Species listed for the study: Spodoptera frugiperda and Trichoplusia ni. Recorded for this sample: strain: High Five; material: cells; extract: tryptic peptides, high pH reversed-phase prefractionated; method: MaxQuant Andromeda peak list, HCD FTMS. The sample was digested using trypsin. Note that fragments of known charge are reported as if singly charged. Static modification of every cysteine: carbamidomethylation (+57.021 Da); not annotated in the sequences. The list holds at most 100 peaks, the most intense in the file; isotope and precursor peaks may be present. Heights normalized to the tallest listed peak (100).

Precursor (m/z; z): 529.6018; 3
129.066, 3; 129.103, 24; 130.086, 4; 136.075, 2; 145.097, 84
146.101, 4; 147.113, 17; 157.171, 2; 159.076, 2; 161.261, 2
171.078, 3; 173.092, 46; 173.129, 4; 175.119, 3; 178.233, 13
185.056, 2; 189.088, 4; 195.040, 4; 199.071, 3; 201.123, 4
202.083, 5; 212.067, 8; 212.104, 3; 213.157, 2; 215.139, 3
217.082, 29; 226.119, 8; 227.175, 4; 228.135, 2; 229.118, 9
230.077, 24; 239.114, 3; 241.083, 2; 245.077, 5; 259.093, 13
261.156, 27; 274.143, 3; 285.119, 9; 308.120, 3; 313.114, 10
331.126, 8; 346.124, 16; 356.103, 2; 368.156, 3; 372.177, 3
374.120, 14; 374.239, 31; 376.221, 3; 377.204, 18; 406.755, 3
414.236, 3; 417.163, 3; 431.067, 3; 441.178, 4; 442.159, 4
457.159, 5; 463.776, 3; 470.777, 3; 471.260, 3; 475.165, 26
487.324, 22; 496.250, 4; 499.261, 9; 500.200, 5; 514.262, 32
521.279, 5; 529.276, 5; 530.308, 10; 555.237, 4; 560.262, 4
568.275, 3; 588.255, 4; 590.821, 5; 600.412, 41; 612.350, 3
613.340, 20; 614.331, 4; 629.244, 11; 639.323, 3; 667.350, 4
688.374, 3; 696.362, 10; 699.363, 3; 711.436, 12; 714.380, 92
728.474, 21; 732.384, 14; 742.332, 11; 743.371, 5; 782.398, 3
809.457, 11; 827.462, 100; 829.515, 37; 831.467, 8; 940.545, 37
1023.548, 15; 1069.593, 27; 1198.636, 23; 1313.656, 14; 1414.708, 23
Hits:
1) TATDEEILTVHTEK | 0.99
Calculated monoisotopic mass: 1585.7835 Da
Precursor error: +0.0 ppm
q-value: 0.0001
Source protein: Histone deacetylase 6 isoform X1 (LOC113502051, A0A7E5WEV6)
Protein positions: 565-578
Species: Trichoplusia ni
Order taken from the database: T12-E13
Fragment assignments:
129.10: y1-H2O
130.09: y1-NH3
145.10: a2
146.10: a2 13C
147.11: y1
173.09: b2
173.13: internal TV-CO
189.09: internal TD-CO
199.07: internal TD-H2O
201.12: internal TV
215.14: internal LT
217.08: internal TD
227.18: internal IL
239.11: internal HT
241.08: internal EE-H2O
245.08: internal DE
259.09: internal EE
274.14: b3
346.12: internal TDE
368.16: internal HTE
372.18: internal EEI
374.12: internal DEE
377.20: y3
414.24: y7++
417.16: internal ATDE
470.78: y8++
475.17: internal TDEE
496.25: y4-H2O
500.20: b5-H2O
514.26: y4
590.82: y10-H2O++
613.34: y5
629.24: b6-H2O
696.36: y6-H2O
714.38: y6
742.33: b7-H2O
743.37: y13++
809.46: y7-H2O
827.46: y7
940.55: y8
1069.59: y9
1198.64: y10
1313.66: y11
1414.71: y12